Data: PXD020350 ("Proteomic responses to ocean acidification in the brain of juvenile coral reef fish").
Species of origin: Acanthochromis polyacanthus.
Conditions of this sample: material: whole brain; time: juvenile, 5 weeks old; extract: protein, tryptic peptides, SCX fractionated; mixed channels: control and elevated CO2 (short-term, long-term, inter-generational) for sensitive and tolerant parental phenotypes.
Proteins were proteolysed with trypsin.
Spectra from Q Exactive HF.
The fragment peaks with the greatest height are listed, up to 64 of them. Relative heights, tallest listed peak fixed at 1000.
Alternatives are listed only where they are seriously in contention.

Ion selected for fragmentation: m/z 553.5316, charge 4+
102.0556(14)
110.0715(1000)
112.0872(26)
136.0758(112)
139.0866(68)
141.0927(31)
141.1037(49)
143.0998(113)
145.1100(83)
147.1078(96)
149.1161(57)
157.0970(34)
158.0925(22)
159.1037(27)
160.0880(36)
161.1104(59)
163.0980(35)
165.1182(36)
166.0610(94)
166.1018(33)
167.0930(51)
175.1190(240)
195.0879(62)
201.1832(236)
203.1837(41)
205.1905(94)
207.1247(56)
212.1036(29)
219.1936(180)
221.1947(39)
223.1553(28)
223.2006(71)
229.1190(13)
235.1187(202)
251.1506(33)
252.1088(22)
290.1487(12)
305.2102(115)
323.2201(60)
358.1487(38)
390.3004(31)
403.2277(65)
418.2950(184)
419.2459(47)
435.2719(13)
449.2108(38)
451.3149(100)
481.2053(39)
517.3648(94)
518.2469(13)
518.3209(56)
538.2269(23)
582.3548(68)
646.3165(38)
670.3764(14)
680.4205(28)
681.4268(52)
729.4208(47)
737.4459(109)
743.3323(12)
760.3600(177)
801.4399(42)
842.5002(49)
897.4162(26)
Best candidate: (+304.21)-IVYGHLDDPHNQDIDR (prob. 99%)
Modified residues: an iTRAQ 8-plex tag on the N-terminus | Formula: C89[13C]7H147N28[15N]O31 | Calculated mass: 2210.1023 Da | Mass error: -2.3 ppm | Intensity explained: 58% | Neutral mass: 2210.097 Da | Residues whose order the peaks leave open: H5-P9
Fragment ions: 175.1190: y1 | 290.1487: y2 | 403.2277: y3 | 518.2469: y4 | 646.3165: y5 | 760.3600: y6 | 897.4162: y7 | 449.2108: y7++ | 418.2950: b1 | 517.3648: b2 | 680.4205: b3 | 737.4459: b4 | 158.0925: y1-NH3 | 743.3323: y6-NH3 | 390.3004: a1 | 167.0930: int(GH-CO) | 195.0879: int(GH) | 207.1247: int(PH-CO) | 223.1553: int(HL-CO) | 229.1190: int(LD) | 235.1187: int(PH) | 251.1506: int(HL) | 252.1088: int(HN) | 358.1487: int(YGH) | 481.2053: int(HLDD) | 110.0715: H immonium | 112.0872: R-NH3 immonium | 136.0758: Y immonium | 305.2102: intact tag